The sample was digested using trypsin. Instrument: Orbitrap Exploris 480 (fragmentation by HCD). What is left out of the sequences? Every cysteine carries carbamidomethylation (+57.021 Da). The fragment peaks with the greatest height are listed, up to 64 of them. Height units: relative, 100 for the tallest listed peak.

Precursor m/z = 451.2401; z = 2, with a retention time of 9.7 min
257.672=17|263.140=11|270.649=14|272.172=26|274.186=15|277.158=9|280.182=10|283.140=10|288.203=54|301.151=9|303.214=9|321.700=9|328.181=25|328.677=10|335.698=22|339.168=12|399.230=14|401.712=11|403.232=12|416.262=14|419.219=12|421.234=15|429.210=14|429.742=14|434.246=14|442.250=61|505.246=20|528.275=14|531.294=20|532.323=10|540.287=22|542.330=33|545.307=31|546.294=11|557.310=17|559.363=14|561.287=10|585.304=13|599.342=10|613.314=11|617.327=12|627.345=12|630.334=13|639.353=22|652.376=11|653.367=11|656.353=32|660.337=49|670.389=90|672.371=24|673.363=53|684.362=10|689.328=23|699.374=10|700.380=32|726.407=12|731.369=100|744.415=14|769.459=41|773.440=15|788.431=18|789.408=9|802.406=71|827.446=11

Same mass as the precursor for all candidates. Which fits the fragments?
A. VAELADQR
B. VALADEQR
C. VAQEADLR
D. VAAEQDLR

D. In terms of matched b and y ions, the counts are 3 for A, 3 for B, 5 for C and 7 for D.

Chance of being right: 99%
Assignments:
288.203 → y2
403.232 → y3
531.294 → y4
660.337 → y5
731.369 → y6
802.406 → y7
401.712 → y7++